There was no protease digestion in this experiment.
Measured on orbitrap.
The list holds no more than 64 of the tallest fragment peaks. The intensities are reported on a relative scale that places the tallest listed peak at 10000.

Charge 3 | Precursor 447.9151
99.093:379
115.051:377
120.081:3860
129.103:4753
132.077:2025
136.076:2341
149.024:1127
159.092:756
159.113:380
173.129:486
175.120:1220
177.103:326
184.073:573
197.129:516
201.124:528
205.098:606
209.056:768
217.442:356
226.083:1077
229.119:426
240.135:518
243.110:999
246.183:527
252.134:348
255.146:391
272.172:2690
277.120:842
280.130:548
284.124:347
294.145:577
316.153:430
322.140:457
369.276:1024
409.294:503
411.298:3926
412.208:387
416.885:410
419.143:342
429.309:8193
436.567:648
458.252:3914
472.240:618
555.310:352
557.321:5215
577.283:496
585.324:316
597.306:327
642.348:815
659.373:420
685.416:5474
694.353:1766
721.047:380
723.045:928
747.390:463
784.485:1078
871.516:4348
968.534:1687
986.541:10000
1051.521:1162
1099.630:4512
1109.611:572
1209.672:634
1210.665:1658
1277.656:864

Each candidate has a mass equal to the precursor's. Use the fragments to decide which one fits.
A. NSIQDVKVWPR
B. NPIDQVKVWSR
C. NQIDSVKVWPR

Option C, NQIDSVKVWPR. Matched b and y fragment ions: 6 for A, 1 for B and 10 for C.

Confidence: 0.99
Matched peaks: 159.092 imm(W); 175.120 y1; 201.124 internal-ID-CO; 226.083 b2-NH3; 229.119 internal-ID; 243.110 b2; 255.146 y2-NH3; 272.172 y2; 316.153 internal-IDS; 458.252 y3; 557.321 y4; 685.416 y5; 784.485 y6; 871.516 y7; 968.534 y8-H2O; 986.541 y8; 1099.630 y9; 1209.672 y10-H2O; 1210.665 y10-NH3